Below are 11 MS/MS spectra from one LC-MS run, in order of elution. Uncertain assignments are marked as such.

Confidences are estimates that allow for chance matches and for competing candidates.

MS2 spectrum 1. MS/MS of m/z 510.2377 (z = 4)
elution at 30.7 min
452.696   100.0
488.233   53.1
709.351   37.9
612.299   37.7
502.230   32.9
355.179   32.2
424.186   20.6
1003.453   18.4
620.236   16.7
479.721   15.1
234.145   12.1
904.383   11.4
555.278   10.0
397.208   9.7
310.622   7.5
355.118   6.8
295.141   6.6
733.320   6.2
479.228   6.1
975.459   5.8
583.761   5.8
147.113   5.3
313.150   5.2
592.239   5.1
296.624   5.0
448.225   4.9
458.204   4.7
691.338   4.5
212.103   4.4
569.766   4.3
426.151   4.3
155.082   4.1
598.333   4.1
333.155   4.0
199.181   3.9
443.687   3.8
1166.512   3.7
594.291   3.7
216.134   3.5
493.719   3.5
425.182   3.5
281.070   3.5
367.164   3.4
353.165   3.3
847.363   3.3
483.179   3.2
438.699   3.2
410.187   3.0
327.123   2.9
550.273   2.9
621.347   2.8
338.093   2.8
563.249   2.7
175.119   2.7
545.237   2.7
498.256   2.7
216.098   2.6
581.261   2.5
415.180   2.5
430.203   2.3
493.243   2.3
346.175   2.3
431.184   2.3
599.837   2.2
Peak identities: 147.113 (y(1)+), 234.145 (y(2)+), 397.208 (y(3)+), 498.256 (y(4)+), 555.278 (y(5)+), 612.299 (y(6)+), 709.351 (y(7)+), 355.179 (y(7)++), 355.118 (b(2)+), 483.179 (b(4)+), 620.236 (b(5)+), 310.622 (b(5)++), 733.320 (b(6)+), 367.164 (b(6)++), 847.363 (b(7)+), 424.186 (b(7)++), 904.383 (b(8)+), 452.696 (b(8)++), 1003.453 (b(9)+), 502.230 (b(9)++), 1166.512 (b(10)+), 583.761 (b(10)++), 216.134 (y(2)-H2O+), 594.291 (y(6)-H2O+), 691.338 (y(7)-H2O+), 346.175 (y(7)-H2O++), 415.180 (b(7)-H2O++), 443.687 (b(8)-H2O++), 493.719 (b(9)-NH3++), 327.123 (a(2)+), 592.239 (a(5)+), 975.459 (a(9)+), 155.082 (internal-PG), 212.103 (internal-PGG), 216.098 (internal-GGT), 313.150 (internal-PGGT), 563.249 (internal-PGGTYS)
Likeliest peptide: (cam)-C(cam)HAGHLNGVYYPGGTYSK
Est. probability: 0.60
Also possible: C(cam)H(cam)AGHLNGVYYPGGTYSK, probability 0.15; something unlisted, probability 0.25
The peaks do not settle the modification site.
Precursor neutral mass: 2036.922 Da

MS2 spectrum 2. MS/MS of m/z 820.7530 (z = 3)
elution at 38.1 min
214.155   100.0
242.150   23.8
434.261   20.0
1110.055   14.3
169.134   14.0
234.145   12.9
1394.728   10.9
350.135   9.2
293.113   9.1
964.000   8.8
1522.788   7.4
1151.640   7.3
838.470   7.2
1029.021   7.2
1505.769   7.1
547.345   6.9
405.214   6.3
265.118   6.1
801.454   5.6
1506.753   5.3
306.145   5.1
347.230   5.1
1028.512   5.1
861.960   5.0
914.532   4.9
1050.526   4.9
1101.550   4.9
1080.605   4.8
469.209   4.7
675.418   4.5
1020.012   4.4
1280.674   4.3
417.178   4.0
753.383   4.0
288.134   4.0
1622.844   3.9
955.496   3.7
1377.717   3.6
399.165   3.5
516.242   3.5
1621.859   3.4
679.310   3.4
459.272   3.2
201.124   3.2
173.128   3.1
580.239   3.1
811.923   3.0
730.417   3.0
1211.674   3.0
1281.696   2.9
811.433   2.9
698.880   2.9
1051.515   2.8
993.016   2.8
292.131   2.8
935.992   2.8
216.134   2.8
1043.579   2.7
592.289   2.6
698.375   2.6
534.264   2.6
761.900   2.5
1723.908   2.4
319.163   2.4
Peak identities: 234.145 (y(2)+), 347.230 (y(3)+), 434.261 (y(4)+), 547.345 (y(5)+), 838.470 (y(7)+), 1080.605 (y(9)+), 1151.640 (y(10)+), 1280.674 (y(11)+), 1394.728 (y(12)+), 1522.788 (y(13)+), 761.900 (y(13)++), 1621.859 (y(14)+), 811.433 (y(14)++), 861.960 (y(15)++), 964.000 (y(17)++), 1028.512 (y(18)++), 1110.055 (y(19)++), 242.150 (b(2)+), 405.214 (b(3)+), 216.134 (y(2)-H2O+), 1505.769 (y(13)-NH3+), 753.383 (y(13)-NH3++), 955.496 (y(17)-NH3++), 1020.012 (y(18)-NH3++), 1101.550 (y(19)-NH3++), 516.242 (b(4)-H2O+), 214.155 (a(2)+), 173.128 (internal-TV-CO), 201.124 (internal-TV), 265.118 (internal-YE-CO), 288.134 (internal-GFT-H2O), 292.131 (internal-YQ), 293.113 (internal-YE), 306.145 (internal-GFT), 350.135 (internal-YEG), 534.264 (internal-NKYQ), 1029.021 (y(18)++ isotope)
Likeliest peptide: (cam)-AIYEGFTVQNEANKYQISLSK
Est. probability: 0.60
Also possible: something unlisted, probability 0.40
Precursor neutral mass: 2459.237 Da

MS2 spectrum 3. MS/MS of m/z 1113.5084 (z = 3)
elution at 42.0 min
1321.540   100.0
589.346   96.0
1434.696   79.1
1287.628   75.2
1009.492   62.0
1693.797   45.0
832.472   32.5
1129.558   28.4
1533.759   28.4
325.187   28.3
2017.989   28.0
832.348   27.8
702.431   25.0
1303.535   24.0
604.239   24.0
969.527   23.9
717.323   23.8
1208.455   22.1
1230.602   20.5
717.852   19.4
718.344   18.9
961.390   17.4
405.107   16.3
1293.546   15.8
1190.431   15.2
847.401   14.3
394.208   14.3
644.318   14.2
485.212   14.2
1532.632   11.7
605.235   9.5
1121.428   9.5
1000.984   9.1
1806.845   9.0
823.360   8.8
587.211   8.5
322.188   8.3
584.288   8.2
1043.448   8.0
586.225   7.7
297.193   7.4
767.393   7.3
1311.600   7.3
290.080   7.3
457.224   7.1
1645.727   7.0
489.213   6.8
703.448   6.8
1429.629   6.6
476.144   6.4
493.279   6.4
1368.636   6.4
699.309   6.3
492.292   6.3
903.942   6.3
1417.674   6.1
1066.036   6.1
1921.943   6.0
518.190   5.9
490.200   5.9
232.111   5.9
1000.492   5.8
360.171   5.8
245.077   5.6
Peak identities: 322.188 (y(2)+), 492.292 (y(4)+), 589.346 (y(5)+), 702.431 (y(6)+), 969.527 (y(8)+), 1129.558 (y(9)+), 1230.602 (y(10)+), 1287.628 (y(11)+), 644.318 (y(11)++), 1434.696 (y(12)+), 717.852 (y(12)++), 1533.759 (y(13)+), 767.393 (y(13)++), 1693.797 (y(14)+), 847.401 (y(14)++), 903.942 (y(15)++), 2017.989 (y(17)+), 1009.492 (y(17)++), 1066.036 (y(18)++), 1311.600 (y(22)++), 360.171 (b(3)+), 489.213 (b(4)+), 604.239 (b(5)+), 717.323 (b(6)+), 832.348 (b(7)+), 961.390 (b(8)+), 1121.428 (b(9)+), 1208.455 (b(10)+), 1321.540 (b(11)+), 1532.632 (b(13)+), 1645.727 (b(14)+), 823.360 (b(14)++), 1417.674 (y(12)-NH3+), 1000.492 (y(17)-H2O++), 1000.984 (y(17)-NH3++), 586.225 (b(5)-H2O+), 587.211 (b(5)-NH3+), 699.309 (b(6)-H2O+), 1303.535 (b(11)-H2O+), 1293.546 (a(11)+), 245.077 (internal-ED), 290.080 (internal-C(cam)E), 325.187 (internal-LPN), 405.107 (internal-C(cam)ED), 476.144 (internal-AC(cam)ED), 490.200 (internal-EC(cam)SL), 518.190 (internal-C(cam)EDI), 584.288 (internal-PNIC(cam)V)
Likeliest peptide: KAC(cam)EDIDEC(cam)SLPNIC(cam)VFGTC(cam)H(ox)NLPGLFR
Est. probability: 0.35
Also possible: KAC(cam)EDIDEC(cam)SLPNIC(cam)VFGTC(cam)HNLP(ox)GLFR, probability 0.05; something unlisted, probability 0.60
The peaks do not settle the modification site.
Precursor neutral mass: 3337.503 Da

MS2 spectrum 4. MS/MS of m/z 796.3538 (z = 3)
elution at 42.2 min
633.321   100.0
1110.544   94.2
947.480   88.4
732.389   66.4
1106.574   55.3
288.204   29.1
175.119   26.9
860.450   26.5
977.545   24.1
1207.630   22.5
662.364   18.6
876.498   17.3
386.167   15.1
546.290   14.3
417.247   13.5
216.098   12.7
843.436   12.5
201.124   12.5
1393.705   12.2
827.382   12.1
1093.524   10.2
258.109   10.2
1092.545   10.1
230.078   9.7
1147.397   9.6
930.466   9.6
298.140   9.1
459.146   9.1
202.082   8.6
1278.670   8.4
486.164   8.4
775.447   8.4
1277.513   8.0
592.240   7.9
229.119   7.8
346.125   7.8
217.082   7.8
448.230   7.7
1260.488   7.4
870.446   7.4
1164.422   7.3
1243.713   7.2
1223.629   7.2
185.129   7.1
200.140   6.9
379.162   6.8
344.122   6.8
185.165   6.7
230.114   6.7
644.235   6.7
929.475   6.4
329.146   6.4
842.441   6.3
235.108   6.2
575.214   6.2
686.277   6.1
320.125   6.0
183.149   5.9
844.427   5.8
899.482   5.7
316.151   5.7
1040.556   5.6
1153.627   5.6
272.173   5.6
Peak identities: 175.119 (y(1)+), 288.204 (y(2)+), 417.247 (y(3)+), 546.290 (y(4)+), 633.321 (y(5)+), 732.389 (y(6)+), 860.450 (y(7)+), 947.480 (y(8)+), 1110.544 (y(9)+), 1223.629 (y(10)+), 320.125 (b(3)+), 592.240 (b(6)+), 1164.422 (b(11)+), 1277.513 (b(12)+), 842.441 (y(7)-H2O+), 929.475 (y(8)-H2O+), 1093.524 (y(9)-NH3+), 575.214 (b(6)-NH3+), 1147.397 (b(11)-NH3+), 1260.488 (b(12)-NH3+), 202.082 (internal-SN), 216.098 (internal-SQ), 217.082 (internal-SE), 230.078 (internal-NN(deam)), 235.108 (internal-FS), 298.140 (internal-VSE-H2O), 316.151 (internal-VSE), 344.122 (internal-NN(deam)N), 346.125 (internal-SEE), 379.162 (internal-YSQ), 459.146 (internal-NN(deam)ND)
Likeliest peptide: GDFSNANN(deam)NDNIYSQVSEELR
Est. probability: 0.35
Also possible: GDFSNANNN(deam)DNIYSQVSEELR, probability 0.30; GDFSNAN(deam)NNDNIYSQVSEELR, probability 0.25; GDFSNANNNDN(deam)IYSQVSEELR, probability 0.05
The peaks do not settle the modification site.
Precursor neutral mass: 2386.040 Da

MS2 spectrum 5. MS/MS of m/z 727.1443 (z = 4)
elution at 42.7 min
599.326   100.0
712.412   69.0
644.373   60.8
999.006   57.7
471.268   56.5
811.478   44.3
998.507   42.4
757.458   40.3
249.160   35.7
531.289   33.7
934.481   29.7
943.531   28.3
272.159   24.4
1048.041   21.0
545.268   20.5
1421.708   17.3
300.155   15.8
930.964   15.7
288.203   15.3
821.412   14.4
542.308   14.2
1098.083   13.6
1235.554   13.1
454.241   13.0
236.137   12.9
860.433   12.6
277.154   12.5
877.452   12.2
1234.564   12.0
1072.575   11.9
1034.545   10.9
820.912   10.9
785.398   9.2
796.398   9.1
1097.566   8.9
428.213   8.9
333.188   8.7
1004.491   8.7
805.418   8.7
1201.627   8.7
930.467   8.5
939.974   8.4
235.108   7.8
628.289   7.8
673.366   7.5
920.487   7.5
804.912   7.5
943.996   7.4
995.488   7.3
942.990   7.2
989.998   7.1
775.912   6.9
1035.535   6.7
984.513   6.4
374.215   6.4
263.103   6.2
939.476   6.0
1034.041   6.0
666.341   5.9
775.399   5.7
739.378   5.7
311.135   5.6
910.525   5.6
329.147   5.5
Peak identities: 374.215 (y(4)+), 471.268 (y(5)+), 236.137 (y(5)++), 542.308 (y(6)+), 599.326 (y(7)+), 712.412 (y(8)+), 811.478 (y(9)+), 277.154 (b(2)+), 785.398 (b(14)++), 820.912 (b(15)++), 877.452 (b(16)++), 934.481 (b(17)++), 998.507 (b(18)++), 1048.041 (b(19)++), 1097.566 (b(20)++), 454.241 (y(5)-NH3+), 989.998 (b(18)-NH3++), 249.160 (a(2)+), 235.108 (internal-SF), 272.159 (internal-TGI), 821.412 (b(15)++ isotope), 999.006 (b(18)++ isotope)
Likeliest peptide: YLNSFSH(cam)VGTGIVHAINQVVLGAPAGAR
Est. probability: 0.20
Also possible: YLNSFSHVGTGIVH(cam)AINQVVLGAPAGAR, probability 0.15; something unlisted, probability 0.65
The peaks do not settle the modification site.
Precursor neutral mass: 2904.548 Da

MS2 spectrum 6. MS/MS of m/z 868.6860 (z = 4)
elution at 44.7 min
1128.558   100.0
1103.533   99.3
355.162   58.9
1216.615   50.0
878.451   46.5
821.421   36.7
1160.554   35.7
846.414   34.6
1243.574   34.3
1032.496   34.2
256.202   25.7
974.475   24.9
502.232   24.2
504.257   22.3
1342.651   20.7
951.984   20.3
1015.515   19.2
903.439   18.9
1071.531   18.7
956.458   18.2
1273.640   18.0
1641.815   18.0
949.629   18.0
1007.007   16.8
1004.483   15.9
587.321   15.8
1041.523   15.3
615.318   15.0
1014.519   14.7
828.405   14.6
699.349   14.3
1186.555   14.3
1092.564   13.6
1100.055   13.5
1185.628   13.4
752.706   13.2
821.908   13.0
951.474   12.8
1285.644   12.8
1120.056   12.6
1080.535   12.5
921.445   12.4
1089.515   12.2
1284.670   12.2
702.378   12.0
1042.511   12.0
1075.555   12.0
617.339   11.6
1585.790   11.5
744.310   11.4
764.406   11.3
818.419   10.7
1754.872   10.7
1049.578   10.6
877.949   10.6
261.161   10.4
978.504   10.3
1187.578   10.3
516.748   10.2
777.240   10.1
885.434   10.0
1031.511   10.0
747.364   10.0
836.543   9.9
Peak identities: 504.257 (y(3)+), 617.339 (y(4)+), 764.406 (y(5)+), 821.421 (y(6)+), 878.451 (y(7)+), 1041.523 (y(8)+), 1128.558 (y(9)+), 1243.574 (y(10)+), 1342.651 (y(11)+), 1641.815 (y(14)+), 1754.872 (y(15)+), 877.949 (y(15)++), 951.474 (y(16)++), 1015.515 (y(17)++), 752.706 (y(19)+++), 261.161 (b(2)+), 699.349 (b(6)+), 846.414 (b(7)+), 1032.496 (b(8)+), 516.748 (b(8)++), 1103.533 (b(9)+), 1216.615 (b(10)+), 903.439 (b(24)+++), 1007.007 (y(17)-NH3++), 1071.531 (y(18)-NH3++), 1120.056 (y(19)-NH3++), 828.405 (b(7)-H2O+), 818.419 (a(7)+), 355.162 (internal-PEQ), 502.232 (internal-PEQF), 615.318 (internal-PEQFL), 951.984 (y(16)++ isotope)
Likeliest peptide: FLVHDSFWALPEQFLGNKVDSYGGFLH(cam)YK
Est. probability: 0.70
Also possible: something unlisted, probability 0.30
Precursor neutral mass: 3470.715 Da

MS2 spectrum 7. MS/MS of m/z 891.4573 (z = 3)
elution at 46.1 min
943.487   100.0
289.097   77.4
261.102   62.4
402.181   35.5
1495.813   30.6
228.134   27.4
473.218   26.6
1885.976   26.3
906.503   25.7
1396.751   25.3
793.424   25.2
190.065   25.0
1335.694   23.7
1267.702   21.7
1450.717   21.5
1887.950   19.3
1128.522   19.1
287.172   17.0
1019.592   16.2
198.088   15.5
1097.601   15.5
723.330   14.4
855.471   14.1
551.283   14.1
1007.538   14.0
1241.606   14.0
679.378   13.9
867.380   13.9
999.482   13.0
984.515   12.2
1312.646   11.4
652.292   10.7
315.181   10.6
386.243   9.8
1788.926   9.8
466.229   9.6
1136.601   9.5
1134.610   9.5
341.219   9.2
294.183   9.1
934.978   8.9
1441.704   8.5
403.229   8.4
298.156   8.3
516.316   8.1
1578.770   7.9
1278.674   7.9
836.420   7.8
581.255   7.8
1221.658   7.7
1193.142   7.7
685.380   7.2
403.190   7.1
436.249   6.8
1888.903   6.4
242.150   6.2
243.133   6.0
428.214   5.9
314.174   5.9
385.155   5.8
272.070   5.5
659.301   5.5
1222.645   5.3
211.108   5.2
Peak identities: 403.229 (y(3)+), 516.316 (y(4)+), 679.378 (y(5)+), 793.424 (y(6)+), 906.503 (y(7)+), 1019.592 (y(8)+), 1134.610 (y(9)+), 1221.658 (y(10)+), 1278.674 (y(11)+), 1335.694 (y(12)+), 1450.717 (y(13)+), 1578.770 (y(14)+), 1788.926 (y(16)+), 1885.976 (y(17)+), 943.487 (y(17)++), 1007.538 (y(18)++), 289.097 (b(2)+), 402.181 (b(3)+), 473.218 (b(4)+), 659.301 (b(5)+), 1222.645 (b(10)+), 934.978 (y(17)-NH3++), 190.065 (a(1)+), 261.102 (a(2)+), 228.134 (internal-IN), 242.150 (internal-LQ), 315.181 (internal-WK), 341.219 (internal-IIN), 551.283 (internal-PPLQD)
Likeliest peptide: (cam)-C(cam)ALAWKPPLQDGGSDIINYIVER
Est. probability: 0.75
Also possible: something unlisted, probability 0.25
Precursor neutral mass: 2671.350 Da

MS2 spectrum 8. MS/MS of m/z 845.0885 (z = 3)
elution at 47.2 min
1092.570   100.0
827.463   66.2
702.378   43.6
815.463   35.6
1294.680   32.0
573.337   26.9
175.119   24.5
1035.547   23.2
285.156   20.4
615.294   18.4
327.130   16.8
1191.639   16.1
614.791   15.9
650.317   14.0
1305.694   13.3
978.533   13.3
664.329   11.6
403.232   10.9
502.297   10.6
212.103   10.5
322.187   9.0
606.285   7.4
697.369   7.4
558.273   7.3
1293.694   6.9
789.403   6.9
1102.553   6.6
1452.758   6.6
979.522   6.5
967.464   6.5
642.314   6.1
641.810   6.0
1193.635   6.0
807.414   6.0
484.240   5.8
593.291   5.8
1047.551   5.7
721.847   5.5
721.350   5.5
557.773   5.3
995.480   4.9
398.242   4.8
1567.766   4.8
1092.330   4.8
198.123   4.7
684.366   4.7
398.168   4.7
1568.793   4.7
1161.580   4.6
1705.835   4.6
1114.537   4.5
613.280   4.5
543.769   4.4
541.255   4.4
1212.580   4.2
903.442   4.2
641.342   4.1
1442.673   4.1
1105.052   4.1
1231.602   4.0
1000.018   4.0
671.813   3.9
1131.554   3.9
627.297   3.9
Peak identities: 175.119 (y(1)+), 403.232 (y(3)+), 502.297 (y(4)+), 573.337 (y(5)+), 702.378 (y(6)+), 815.463 (y(7)+), 978.533 (y(8)+), 1035.547 (y(9)+), 1092.570 (y(10)+), 1191.639 (y(11)+), 1305.694 (y(12)+), 1452.758 (y(13)+), 1567.766 (y(14)+), 1161.580 (y(20)++), 212.103 (b(2)+), 541.255 (b(9)++), 614.791 (b(10)++), 671.813 (b(11)++), 721.350 (b(12)++), 684.366 (y(6)-H2O+), 606.285 (b(10)-NH3++), 327.130 (internal-PND), 615.294 (b(10)++ isotope), 721.847 (b(12)++ isotope)
Likeliest peptide: (carb)-APNDFKLHDFNVGGYIEAVLDR
Est. probability: 0.75
Also possible: something unlisted, probability 0.25
Precursor neutral mass: 2532.244 Da

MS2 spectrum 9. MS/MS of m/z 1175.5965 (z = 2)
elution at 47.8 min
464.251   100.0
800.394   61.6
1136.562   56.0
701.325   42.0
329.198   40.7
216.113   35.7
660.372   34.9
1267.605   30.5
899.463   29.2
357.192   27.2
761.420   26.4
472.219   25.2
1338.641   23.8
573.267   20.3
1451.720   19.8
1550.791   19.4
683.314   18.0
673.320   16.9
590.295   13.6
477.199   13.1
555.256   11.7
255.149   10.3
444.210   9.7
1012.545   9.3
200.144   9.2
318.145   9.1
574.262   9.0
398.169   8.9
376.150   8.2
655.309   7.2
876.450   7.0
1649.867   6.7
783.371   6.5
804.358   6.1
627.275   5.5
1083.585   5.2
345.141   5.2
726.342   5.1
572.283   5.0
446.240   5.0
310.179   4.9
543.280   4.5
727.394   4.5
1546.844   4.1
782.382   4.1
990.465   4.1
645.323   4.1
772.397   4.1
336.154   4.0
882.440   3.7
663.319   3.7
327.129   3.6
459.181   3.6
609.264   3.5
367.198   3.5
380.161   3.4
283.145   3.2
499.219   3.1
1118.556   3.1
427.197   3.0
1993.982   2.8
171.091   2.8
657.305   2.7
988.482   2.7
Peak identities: 310.179 (y(2)+), 367.198 (y(3)+), 464.251 (y(4)+), 660.372 (y(6)+), 761.420 (y(7)+), 876.450 (y(8)+), 1136.562 (y(10)+), 1267.605 (y(11)+), 1338.641 (y(12)+), 1451.720 (y(13)+), 1550.791 (y(14)+), 1649.867 (y(15)+), 1993.982 (y(18)+), 357.192 (b(2)+), 472.219 (b(3)+), 573.267 (b(4)+), 701.325 (b(5)+), 800.394 (b(6)+), 899.463 (b(7)+), 1012.545 (b(8)+), 1083.585 (b(9)+), 446.240 (y(4)-H2O+), 1118.556 (y(10)-H2O+), 555.256 (b(4)-H2O+), 683.314 (b(5)-H2O+), 782.382 (b(6)-H2O+), 783.371 (b(6)-NH3+), 882.440 (b(7)-NH3+), 216.113 (a(1)+), 329.198 (a(2)+), 772.397 (a(6)+), 318.145 (internal-PGY), 327.129 (internal-DTQ-H2O), 345.141 (internal-DTQ), 376.150 (internal-PYD), 444.210 (internal-DTQV), 477.199 (internal-PYDT), 673.320 (internal-PYDTPV)
Likeliest peptide: (cam)-WLDTQVVLAMPYDTPVPGYK
Est. probability: 0.75
Also possible: something unlisted, probability 0.25
Precursor neutral mass: 2349.178 Da

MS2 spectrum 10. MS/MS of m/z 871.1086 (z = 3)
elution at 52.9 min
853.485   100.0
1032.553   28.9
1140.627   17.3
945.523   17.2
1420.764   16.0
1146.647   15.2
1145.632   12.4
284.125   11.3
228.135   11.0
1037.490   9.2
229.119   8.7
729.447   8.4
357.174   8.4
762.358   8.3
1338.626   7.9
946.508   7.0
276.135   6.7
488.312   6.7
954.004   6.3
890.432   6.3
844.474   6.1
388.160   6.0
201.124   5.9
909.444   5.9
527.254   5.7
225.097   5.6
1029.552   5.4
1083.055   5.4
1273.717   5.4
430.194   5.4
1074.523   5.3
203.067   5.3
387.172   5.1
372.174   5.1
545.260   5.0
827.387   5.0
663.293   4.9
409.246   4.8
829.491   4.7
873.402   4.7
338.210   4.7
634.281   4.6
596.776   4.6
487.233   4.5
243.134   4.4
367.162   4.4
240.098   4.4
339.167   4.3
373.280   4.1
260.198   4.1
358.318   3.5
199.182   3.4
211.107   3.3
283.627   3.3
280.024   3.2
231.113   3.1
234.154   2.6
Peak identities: 260.198 (y(2)+), 373.280 (y(3)+), 488.312 (y(4)+), 729.447 (y(6)+), 844.474 (y(7)+), 945.523 (y(8)+), 1032.553 (y(9)+), 1145.632 (y(10)+), 1273.717 (y(11)+), 1420.764 (y(12)+), 954.004 (y(16)++), 203.067 (b(2)+), 430.194 (b(4)+), 1338.626 (b(11)+), 1083.055 (y(18)-NH3++), 284.125 (b(3)-H2O+), 357.174 (internal-DLQ), 388.160 (internal-YSH), 487.233 (internal-YSHV)
Likeliest peptide: N(deam)SVQQFYSHVFQISTDLQDLIK
Est. probability: 0.95
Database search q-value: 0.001
Protein match: EMILIN-2 (EMILIN2, A0A0B8RTQ8)
Precursor neutral mass: 2610.304 Da

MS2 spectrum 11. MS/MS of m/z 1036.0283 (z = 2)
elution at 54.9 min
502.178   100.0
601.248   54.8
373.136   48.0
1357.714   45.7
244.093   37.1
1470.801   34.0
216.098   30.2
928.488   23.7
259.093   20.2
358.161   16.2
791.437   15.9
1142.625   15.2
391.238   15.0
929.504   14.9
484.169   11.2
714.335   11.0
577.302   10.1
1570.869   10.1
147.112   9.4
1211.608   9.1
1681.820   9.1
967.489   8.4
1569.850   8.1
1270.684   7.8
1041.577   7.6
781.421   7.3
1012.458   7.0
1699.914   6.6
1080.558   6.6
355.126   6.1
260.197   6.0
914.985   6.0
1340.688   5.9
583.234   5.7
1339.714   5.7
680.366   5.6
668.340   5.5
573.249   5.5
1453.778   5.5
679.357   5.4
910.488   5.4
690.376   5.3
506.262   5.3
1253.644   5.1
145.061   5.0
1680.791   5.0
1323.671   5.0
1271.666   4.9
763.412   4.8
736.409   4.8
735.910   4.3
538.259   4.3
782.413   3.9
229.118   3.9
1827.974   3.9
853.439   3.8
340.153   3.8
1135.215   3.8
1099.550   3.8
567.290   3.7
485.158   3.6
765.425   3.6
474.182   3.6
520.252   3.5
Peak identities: 147.112 (y(1)+), 260.197 (y(2)+), 391.238 (y(3)+), 506.262 (y(4)+), 577.302 (y(5)+), 791.437 (y(7)+), 928.488 (y(8)+), 1041.577 (y(9)+), 1142.625 (y(10)+), 1270.684 (y(11)+), 1357.714 (y(12)+), 679.357 (y(12)++), 1470.801 (y(13)+), 735.910 (y(13)++), 244.093 (b(2)+), 373.136 (b(3)+), 502.178 (b(4)+), 601.248 (b(5)+), 714.335 (b(6)+), 910.488 (y(8)-H2O+), 1253.644 (y(11)-NH3+), 1339.714 (y(12)-H2O+), 1340.688 (y(12)-NH3+), 1453.778 (y(13)-NH3+), 355.126 (b(3)-H2O+), 484.169 (b(4)-H2O+), 583.234 (b(5)-H2O+), 1012.458 (b(9)-H2O+), 145.061 (a(1)+), 216.098 (a(2)+), 474.182 (a(4)+), 573.249 (a(5)+), 229.118 (internal-EV), 259.093 (internal-EE), 340.153 (internal-EEV-H2O), 358.161 (internal-EEV), 736.409 (y(13)++ isotope)
Likeliest peptide: (cam)-DAEEVISQTIHTIADMIK
Est. probability: 0.70
Also possible: something unlisted, probability 0.30
Precursor neutral mass: 2070.042 Da

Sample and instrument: The material is from Sus scrofa domesticus. Porcine hearts decellularized and processed to ECM hydrogel; bottom-up proteomics digestion; LC-MS/MS on Q Exactive HF. Recorded for this sample: material: decellularized heart extracellular matrix hydrogel. Peptides were produced with trypsin as the protease. Data were collected with HCD fragmentation on Q Exactive HF.